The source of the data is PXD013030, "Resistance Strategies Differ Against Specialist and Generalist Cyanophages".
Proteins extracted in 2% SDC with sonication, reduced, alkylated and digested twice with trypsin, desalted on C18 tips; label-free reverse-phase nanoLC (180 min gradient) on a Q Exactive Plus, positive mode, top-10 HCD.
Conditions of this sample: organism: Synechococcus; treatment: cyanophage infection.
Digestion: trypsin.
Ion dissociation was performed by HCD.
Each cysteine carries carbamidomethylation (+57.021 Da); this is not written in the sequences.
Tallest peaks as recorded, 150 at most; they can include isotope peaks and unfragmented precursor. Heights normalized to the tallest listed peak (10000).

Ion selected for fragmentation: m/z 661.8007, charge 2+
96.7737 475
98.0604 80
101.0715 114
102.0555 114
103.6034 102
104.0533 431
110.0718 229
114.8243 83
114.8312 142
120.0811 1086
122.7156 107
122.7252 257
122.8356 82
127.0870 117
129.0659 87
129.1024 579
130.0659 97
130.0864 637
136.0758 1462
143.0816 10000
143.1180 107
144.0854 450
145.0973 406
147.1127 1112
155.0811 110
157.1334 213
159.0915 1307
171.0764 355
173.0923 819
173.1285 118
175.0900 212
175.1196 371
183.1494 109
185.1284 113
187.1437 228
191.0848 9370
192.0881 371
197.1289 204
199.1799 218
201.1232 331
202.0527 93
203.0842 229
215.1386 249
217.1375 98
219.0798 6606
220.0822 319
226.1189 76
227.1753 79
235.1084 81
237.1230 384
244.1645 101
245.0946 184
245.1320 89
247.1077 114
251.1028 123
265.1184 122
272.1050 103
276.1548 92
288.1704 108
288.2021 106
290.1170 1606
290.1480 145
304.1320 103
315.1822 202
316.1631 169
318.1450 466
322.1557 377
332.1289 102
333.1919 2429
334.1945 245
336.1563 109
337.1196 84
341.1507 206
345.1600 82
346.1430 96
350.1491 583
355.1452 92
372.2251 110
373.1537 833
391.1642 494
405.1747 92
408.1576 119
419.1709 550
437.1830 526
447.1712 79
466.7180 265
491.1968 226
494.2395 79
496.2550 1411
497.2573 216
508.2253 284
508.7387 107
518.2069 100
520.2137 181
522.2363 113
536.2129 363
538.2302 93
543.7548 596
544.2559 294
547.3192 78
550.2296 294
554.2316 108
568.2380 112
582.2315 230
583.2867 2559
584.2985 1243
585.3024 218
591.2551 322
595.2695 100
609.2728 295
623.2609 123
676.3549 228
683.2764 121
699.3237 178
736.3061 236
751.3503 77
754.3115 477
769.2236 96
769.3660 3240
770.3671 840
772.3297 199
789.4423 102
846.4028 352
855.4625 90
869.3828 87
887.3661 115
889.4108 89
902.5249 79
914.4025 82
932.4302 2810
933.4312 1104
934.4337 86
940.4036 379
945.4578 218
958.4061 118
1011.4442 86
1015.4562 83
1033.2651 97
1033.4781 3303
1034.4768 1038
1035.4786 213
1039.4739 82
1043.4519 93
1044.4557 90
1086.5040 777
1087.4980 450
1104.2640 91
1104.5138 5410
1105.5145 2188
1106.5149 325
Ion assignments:
104.0533 M immonium
129.1024 y1-H2O
130.0864 y1-NH3
136.0758 Y immonium
145.0973 internal-AT-CO
147.1127 y1
155.0811 internal-AT-H2O
159.0915 W immonium
173.0923 internal-AT
175.0900 internal-MA-CO
191.0848 a2
192.0881 a2 13C
203.0842 internal-MA
219.0798 b2
220.0822 b2 13C
237.1230 internal-TY-CO
247.1077 internal-TY-H2O
251.1028 internal-SY
265.1184 internal-TY
272.1050 b3-H2O
290.1170 b3
304.1320 internal-MAT
315.1822 y2-H2O
316.1631 y2-NH3
318.1450 internal-ATY-H2O
322.1557 internal-YW-CO
333.1919 y2
334.1945 y2 13C
336.1563 internal-ATY
350.1491 internal-YW
373.1537 b4-H2O
391.1642 b4
419.1709 internal-YWS-H2O
437.1830 internal-YWS
466.7180 y6 2+
496.2550 y3
497.2573 y3 13C
522.2363 internal-ATYW
536.2129 b5-H2O
538.2302 internal-TYWS
543.7548 y8-H2O 2+
544.2559 y8-H2O 2+ 13C
554.2316 b5
583.2867 y4
609.2728 y9-H2O 2+
623.2609 internal-WSYW
751.3503 y5-H2O
769.3660 y5
770.3671 y5 13C
932.4302 y6
933.4312 y6 13C
934.4337 y6 13C2
1033.4781 y7
1034.4768 y7 13C
1035.4786 y7 13C2
1086.5040 y8-H2O
1087.4980 y8-H2O 13C
1104.5138 y8
1105.5145 y8 13C
1106.5149 y8 13C2
Peptide call: SMATYWSYWK
Probability correct: 0.99
Modifications: none
Chemical formula: C64H83N13O16S
Theoretical neutral mass: 1321.5801 Da
Share of listed intensity explained: 70%
Backbone bonds with an ion: 8 of 9
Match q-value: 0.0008
Measured neutral mass: 1321.587 Da